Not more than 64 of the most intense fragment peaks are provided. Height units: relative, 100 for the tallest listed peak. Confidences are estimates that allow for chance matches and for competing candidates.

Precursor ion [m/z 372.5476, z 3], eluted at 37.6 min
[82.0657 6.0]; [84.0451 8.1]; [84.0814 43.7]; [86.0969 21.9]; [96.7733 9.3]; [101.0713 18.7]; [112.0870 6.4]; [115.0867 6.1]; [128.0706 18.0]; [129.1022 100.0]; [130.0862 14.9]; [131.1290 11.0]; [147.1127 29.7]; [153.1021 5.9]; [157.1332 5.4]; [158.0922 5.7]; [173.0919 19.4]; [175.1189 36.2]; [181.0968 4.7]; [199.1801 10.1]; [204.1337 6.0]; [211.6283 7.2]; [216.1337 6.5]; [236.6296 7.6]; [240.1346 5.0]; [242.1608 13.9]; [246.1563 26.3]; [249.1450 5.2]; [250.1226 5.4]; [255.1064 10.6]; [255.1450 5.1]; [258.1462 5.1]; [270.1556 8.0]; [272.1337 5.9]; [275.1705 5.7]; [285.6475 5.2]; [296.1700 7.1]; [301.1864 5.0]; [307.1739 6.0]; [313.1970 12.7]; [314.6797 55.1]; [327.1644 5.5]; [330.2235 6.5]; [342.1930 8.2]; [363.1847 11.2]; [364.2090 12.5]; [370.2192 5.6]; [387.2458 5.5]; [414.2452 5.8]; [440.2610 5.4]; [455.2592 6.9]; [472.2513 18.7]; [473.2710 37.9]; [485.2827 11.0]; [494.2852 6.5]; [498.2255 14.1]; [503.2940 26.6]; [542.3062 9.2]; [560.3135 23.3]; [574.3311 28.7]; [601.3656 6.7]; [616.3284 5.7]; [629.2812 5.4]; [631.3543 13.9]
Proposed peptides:
  (+57.02)-SAAVRASLQR (35%)
  none of these (65%)
Observed mass: 1114.621 Da
Ions assigned:
[82.0657 6.0] "none"; [84.0451 8.1] "Imm-Q-NH3"; [84.0814 43.7] "none"; [86.0969 21.9] "Imm-L/I"; [96.7733 9.3] "none"; [101.0713 18.7] "Imm-Q"; [112.0870 6.4] "Imm-R-NH3"; [115.0867 6.1] "none"; [128.0706 18.0] "none"; [129.1022 100.0] "none"; [130.0862 14.9] "none"; [131.1290 11.0] "none"; [147.1127 29.7] "none"; [153.1021 5.9] "none"; [157.1332 5.4] "none"; [158.0922 5.7] "y1-NH3"; [173.0919 19.4] "none"; [175.1189 36.2] "y1"; [181.0968 4.7] "none"; [199.1801 10.1] "none"; [204.1337 6.0] "none"; [211.6283 7.2] "none"; [216.1337 6.5] "none"; [236.6296 7.6] "none"; [240.1346 5.0] "none"; [242.1608 13.9] "none"; [246.1563 26.3] "none"; [249.1450 5.2] "none"; [250.1226 5.4] "none"; [255.1064 10.6] "none"; [255.1450 5.1] "none"; [258.1462 5.1] "none"; [270.1556 8.0] "none"; [272.1337 5.9] "none"; [275.1705 5.7] "none"; [285.6475 5.2] "none"; [296.1700 7.1] "none"; [301.1864 5.0] "none"; [307.1739 6.0] "b6^2"; [313.1970 12.7] "none"; [314.6797 55.1] "none"; [327.1644 5.5] "none"; [330.2235 6.5] "none"; [342.1930 8.2] "none"; [363.1847 11.2] "none"; [364.2090 12.5] "none"; [370.2192 5.6] "none"; [387.2458 5.5] "none"; [414.2452 5.8] "none"; [440.2610 5.4] "none"; [455.2592 6.9] "none"; [472.2513 18.7] "none"; [473.2710 37.9] "none"; [485.2827 11.0] "y4-H2O"; [494.2852 6.5] "none"; [498.2255 14.1] "none"; [503.2940 26.6] "y4"; [542.3062 9.2] "b5"; [560.3135 23.3] "none"; [574.3311 28.7] "y5"; [601.3656 6.7] "none"; [616.3284 5.7] "none"; [629.2812 5.4] "none"; [631.3543 13.9] "none"

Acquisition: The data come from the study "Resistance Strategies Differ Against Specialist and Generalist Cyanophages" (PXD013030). Conditions of this sample: organism: Synechococcus; treatment: cyanophage infection. Protein digestion was performed with trypsin. Instrument and fragmentation method: Q Exactive, HCD.